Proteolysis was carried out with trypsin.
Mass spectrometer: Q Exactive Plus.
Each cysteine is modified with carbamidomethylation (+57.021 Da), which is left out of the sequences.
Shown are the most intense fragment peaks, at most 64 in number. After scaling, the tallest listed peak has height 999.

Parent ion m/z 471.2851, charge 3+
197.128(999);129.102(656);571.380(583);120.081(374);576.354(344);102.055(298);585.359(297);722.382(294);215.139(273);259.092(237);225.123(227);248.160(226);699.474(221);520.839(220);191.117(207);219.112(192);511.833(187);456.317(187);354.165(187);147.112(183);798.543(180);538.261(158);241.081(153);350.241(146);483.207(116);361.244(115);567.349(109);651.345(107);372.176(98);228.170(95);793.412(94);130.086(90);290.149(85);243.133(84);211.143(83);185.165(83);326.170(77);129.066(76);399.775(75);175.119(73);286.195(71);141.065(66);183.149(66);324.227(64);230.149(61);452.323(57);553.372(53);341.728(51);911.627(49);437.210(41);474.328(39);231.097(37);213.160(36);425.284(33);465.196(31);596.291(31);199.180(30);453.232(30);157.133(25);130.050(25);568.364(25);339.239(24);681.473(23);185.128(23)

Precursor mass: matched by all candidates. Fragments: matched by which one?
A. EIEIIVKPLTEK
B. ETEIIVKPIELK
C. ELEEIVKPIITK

The answer is ELEEIVKPIITK, option C.

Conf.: 0.99
Marked peaks: {"102.055": "a1", "129.102": "y1-H2O", "130.086": "y1-NH3", "147.112": "y1", "183.149": "PI-CO internal", "185.165": "IV-CO internal", "211.143": "PI internal", "213.160": "IV internal", "215.139": "a2", "225.123": "b2-H2O", "228.170": "VK internal", "230.149": "y2-H2O", "231.097": "EE-CO internal", "241.081": "EE-H2O internal", "243.133": "b2", "248.160": "y2", "259.092": "EE internal", "286.195": "y5++", "324.227": "PII internal", "339.239": "KPI internal", "341.728": "y6-NH3++", "350.241": "y6++", "354.165": "b3-H2O", "361.244": "y3", "372.176": "b3", "399.775": "y7++", "452.323": "KPII internal", "456.317": "y8++", "474.328": "y4", "483.207": "b4-H2O", "511.833": "y9-H2O++", "520.839": "y9++", "553.372": "y5-H2O", "571.380": "y5", "576.354": "y10-H2O++", "585.359": "y10++", "596.291": "b5-H2O", "699.474": "y6", "798.543": "y7", "911.627": "y8"}
Apparently also in the isolation window: FAALTFDR, charge 2, m/z 470.75; its peaks: y1 175.119, b2 219.112, b3 290.149, y3 437.210, y4 538.261, b6 651.345, y6 722.382